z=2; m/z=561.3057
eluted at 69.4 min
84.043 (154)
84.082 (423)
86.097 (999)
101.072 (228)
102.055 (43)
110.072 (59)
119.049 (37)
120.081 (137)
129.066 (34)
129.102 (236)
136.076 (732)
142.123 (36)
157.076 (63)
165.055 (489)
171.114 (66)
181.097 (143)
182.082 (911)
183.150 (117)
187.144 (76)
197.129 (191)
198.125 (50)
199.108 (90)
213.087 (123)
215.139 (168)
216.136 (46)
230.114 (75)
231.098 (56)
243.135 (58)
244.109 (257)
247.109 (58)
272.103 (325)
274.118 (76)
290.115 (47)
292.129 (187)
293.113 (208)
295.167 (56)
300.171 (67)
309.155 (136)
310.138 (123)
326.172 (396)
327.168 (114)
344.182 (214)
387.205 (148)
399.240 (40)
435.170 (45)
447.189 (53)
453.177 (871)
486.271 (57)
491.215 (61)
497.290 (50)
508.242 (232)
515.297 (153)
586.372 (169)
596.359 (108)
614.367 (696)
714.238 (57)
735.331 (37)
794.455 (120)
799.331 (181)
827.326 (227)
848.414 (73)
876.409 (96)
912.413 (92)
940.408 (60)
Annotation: y1 +Y = 182.082; y2 +Q = 310.138; y4 +PT = 508.242; b2 +KS = 216.136; b4 +WL = 515.297; b5 +V = 614.367; y2-H2O = 292.129; y2-NH3 = 293.113; y4-NH3 = 491.215; b2-H2O = 198.125; b2-NH3 = 199.108; b4-H2O = 497.290; b5-H2O = 596.359; b7-H2O = 794.455; a5 = 586.372; int PTQ-H2O = 309.155; int PTQ = 327.168; int SWL = 387.205; int WLV = 399.240; int SWLV = 486.271; immonium K-NH3 = 84.082; immonium L/I = 86.097; immonium Q = 101.072; immonium Y = 136.076
What it could be:
#1 KSWLVPTQY, 99%
Chemical formula: C54H80N12O14
Calculated monoisotopic mass: 1120.5917 Da
Mass error: +4.6 ppm
Cleavages seen: 5 of 8
Organism: Homo sapiens
Observed mass: 1120.597 Da
Order taken from the database: K1-S2, W3-L4, P6-T7

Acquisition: The sample material stems from Homo sapiens. Recorded for this sample: extract: MHC class I immunoprecipitated peptides. Digestion enzyme: none used. Acquisition was done on orbitrap.